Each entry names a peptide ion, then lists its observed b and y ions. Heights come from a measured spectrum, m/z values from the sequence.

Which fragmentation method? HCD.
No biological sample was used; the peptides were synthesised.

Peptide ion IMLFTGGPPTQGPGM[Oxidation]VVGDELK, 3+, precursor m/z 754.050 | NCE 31
147.113 = 280 y1+
245.132 = 999 b2+
260.197 = 226 y2+
330.682 = 20 y6++
358.216 = 409 b3+
389.239 = 202 y3+
453.734 = 4 y8++
482.244 = 43 y9++
504.266 = 65 y4+
505.284 = 34 b4+
530.771 = 322 y10++
559.282 = 183 y11++
561.288 = 503 y5+
606.332 = 40 b5+
623.311 = 90 y12++
660.356 = 382 y6+
663.353 = 2 b6+
720.375 = 173 b7+
722.361 = 60 y14++
759.425 = 245 y7+
770.887 = 460 y15++
817.428 = 43 b8+
827.909 = 13 y17++
878.433 = 22 y18++
906.460 = 45 y8+
914.480 = 7 b9+
951.967 = 17 y19++
963.482 = 101 y9+
1015.528 = 38 b10+
1060.534 = 283 y10+
1117.556 = 481 y11+
1143.587 = 38 b11+
1200.608 = 6 b12+
1245.614 = 16 y12+
1346.662 = 15 y13+
1354.682 = 5 b14+
1443.715 = 23 y14+
1540.768 = 4 y15+
1597.789 = 6 y16+

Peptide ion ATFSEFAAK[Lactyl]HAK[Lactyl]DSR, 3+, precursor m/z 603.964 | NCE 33
173.092 = 260 b2+
175.119 = 204 y1+
262.151 = 999 y2+
320.160 = 36 b3+
377.178 = 147 y3+
393.199 = 202 y6++
407.193 = 31 b4+
493.257 = 201 y7++
528.775 = 265 y8++
564.294 = 387 y9++
577.294 = 146 y4+
637.828 = 605 y10++
648.331 = 480 y5+
702.349 = 240 y11++
745.865 = 768 y12++
785.390 = 939 y6+
819.400 = 276 y13++
985.506 = 388 y7+
1056.543 = 387 y8+
1127.580 = 247 y9+
1274.649 = 102 y10+

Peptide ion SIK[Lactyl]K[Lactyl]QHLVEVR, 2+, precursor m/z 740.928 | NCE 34
175.119 = 504 y1+
201.123 = 123 b2+
274.187 = 708 y2+
376.724 = 30 y6++
401.239 = 639 b3+
403.230 = 372 y3+
502.298 = 394 y4+
540.812 = 205 y8++
601.356 = 146 b4+
615.382 = 447 y5+
640.870 = 847 y9++
697.412 = 72 y10++
729.414 = 37 b5+
752.441 = 906 y6+
866.473 = 188 b6+
880.500 = 917 y7+
979.557 = 211 b7+
1078.625 = 129 b8+
1080.616 = 999 y8+
1207.668 = 166 b9+
1280.732 = 524 y9+
1306.737 = 44 b10+

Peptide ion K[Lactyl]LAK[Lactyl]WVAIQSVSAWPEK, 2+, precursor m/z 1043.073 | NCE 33
147.113 = 217 y1+
276.155 = 65 y2+
314.207 = 414 b2+
373.208 = 903 y3+
385.245 = 999 b3+
559.287 = 353 y4+
585.361 = 210 b4+
630.325 = 98 y5+
717.357 = 326 y6+
816.425 = 78 y7+
870.508 = 84 b6+
903.457 = 108 y8+
1031.516 = 151 y9+
1215.637 = 207 y11+
1314.705 = 183 y12+
1500.785 = 104 y13+

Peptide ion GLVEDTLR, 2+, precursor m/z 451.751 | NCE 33
171.113 = 307 b2+
175.119 = 999 y1+
270.181 = 65 b3+
288.203 = 97 y2+
389.251 = 209 y3+
504.278 = 350 y4+
615.298 = 109 b6+
633.320 = 743 y5+
732.389 = 600 y6+

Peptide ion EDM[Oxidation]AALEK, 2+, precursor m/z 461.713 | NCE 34
147.113 = 999 y1+
245.077 = 208 b2+
276.155 = 427 y2+
339.678 = 45 y6++
389.239 = 472 y3+
392.112 = 26 b3+
460.277 = 567 y4+
531.314 = 602 y5+
678.349 = 269 y6+
793.376 = 110 y7+

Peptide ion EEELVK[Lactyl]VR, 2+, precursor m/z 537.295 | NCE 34
175.119 = 296 y1+
259.092 = 223 b2+
274.187 = 262 y2+
287.190 = 46 y4++
343.732 = 21 y5++
388.135 = 75 b3+
474.303 = 999 y3+
573.372 = 983 y4+
686.456 = 499 y5+
815.499 = 476 y6+
944.541 = 29 y7+

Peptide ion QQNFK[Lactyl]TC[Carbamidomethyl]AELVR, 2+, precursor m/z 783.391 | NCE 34
175.119 = 999 y1+
257.124 = 296 b2+
274.187 = 139 y2+
371.167 = 128 b3+
387.271 = 298 y3+
516.314 = 169 y4+
518.236 = 98 b4+
587.351 = 298 y5+

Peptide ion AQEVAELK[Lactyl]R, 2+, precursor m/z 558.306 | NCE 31
175.119 = 936 y1+
200.103 = 920 b2+
329.146 = 615 b3+
344.703 = 42 y5++
375.235 = 191 y2+
394.237 = 9 y6++
488.319 = 284 y3+
522.788 = 6 y8++
617.362 = 487 y4+
688.399 = 913 y5+
741.378 = 24 b7+
787.467 = 571 y6+
916.510 = 999 y7+

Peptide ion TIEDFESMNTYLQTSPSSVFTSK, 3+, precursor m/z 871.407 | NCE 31
147.113 = 360 y1+
215.139 = 462 b2+
234.145 = 149 y2+
335.193 = 133 y3+
344.182 = 236 b3+
426.727 = 280 y8++
459.209 = 226 b4+
470.243 = 15 y9++
482.261 = 419 y4+
581.329 = 76 y5+
668.361 = 114 y6+
755.393 = 82 y7+
852.446 = 999 y8+
939.478 = 363 y9+
953.392 = 71 b8+
1040.526 = 580 y10+
1168.483 = 49 b10+
1168.584 = 237 y11+
1281.668 = 106 y12+
1331.546 = 69 b11+
1444.732 = 70 y13+

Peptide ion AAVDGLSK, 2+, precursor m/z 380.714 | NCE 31
143.081 = 118 b2+
147.113 = 999 y1+
234.145 = 399 y2+
242.150 = 174 b3+
309.676 = 24 y6++
347.229 = 21 y3+
404.250 = 94 y4+
519.277 = 227 y5+
527.282 = 6 b6+
618.346 = 260 y6+
689.383 = 68 y7+

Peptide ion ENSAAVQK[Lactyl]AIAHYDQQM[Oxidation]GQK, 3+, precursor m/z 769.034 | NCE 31
138.089 = 24 y2++
147.113 = 413 y1+
244.093 = 764 b2+
275.171 = 126 y2+
331.125 = 559 b3+
332.193 = 221 y3+
402.162 = 50 b4+
473.199 = 68 b5+
479.228 = 153 y4+
486.243 = 89 b9++
572.267 = 229 b6+
575.751 = 211 y9++
607.287 = 173 y5+
611.269 = 324 y10++
667.812 = 254 y11++
703.330 = 531 y12++
803.388 = 991 y13++
849.908 = 147 b15++
850.372 = 583 y7+
867.417 = 999 y14++
900.442 = 76 b8+
916.952 = 788 y15++
952.470 = 776 y16++
987.989 = 193 y17++
1013.436 = 204 y8+
1015.965 = 40 b18++
1031.505 = 294 y18++
1088.526 = 61 y19++
1150.495 = 379 y9+
1221.532 = 245 y10+
1334.616 = 258 y11+
1405.653 = 132 y12+